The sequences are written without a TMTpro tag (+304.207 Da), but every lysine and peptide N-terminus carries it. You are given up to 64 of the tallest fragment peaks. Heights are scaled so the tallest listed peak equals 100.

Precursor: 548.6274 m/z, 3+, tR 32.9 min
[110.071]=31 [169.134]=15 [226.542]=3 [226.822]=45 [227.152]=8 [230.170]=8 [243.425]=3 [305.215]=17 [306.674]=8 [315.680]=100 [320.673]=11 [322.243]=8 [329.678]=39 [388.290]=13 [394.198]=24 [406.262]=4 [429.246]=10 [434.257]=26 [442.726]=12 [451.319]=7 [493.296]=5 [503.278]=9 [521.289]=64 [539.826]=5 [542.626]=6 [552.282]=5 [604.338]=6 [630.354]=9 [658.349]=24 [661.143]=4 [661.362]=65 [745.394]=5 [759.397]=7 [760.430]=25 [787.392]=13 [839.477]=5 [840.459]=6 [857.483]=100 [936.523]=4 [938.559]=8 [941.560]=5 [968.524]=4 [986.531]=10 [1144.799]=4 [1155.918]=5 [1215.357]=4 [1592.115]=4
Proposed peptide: ESHEPVGSQTLR
Confidence: 99%
Molecular formula: C63[13C]7H115N19[15N]2O24
Mass error: +0.3 ppm
Matched intensity: 66%
Bond coverage: 7 of 11
From protein: DUF4010 domain-containing protein (Bd1333, Q6MNC6)
Position in protein: 87-98
Organism: Bdellovibrio bacteriovorus
Neutral mass: 1642.860 Da
Fragment ions: [(857.48, "y8"), (661.36, "y6"), (521.29, "b2"), (329.68, "b3 2+"), (110.07, "Imm-H"), (434.26, "b1"), (760.43, "y7"), (394.20, "b4 2+"), (658.35, "b3"), (305.22, "whole tag"), (787.39, "b4"), (442.73, "b5 2+"), (320.67, "b3-H2O 2+"), (986.53, "y9"), (429.25, "y8 2+"), (503.28, "b2-H2O"), (630.35, "a3"), (759.40, "a4"), (604.34, "y5"), (840.46, "y8-NH3"), (542.63, "precursor-H2O 3+"), (493.30, "a2"), (839.48, "y8-H2O"), (968.52, "y9-H2O"), (406.26, "a1")]

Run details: Biological source: Bdellovibrio bacteriovorus HD100. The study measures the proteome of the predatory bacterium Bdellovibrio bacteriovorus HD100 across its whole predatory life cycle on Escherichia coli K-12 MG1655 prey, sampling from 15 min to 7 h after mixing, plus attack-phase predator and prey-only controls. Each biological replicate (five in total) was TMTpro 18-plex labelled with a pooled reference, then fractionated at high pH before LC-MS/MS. Experimental condition: strain: HD100 and K-12 MG1655; material: cell pellet; genotype: wild type; medium: Ca/HEPES buffer. The sample was digested using trypsin. Tandem mass spectra were obtained on Orbitrap Fusion Lumos.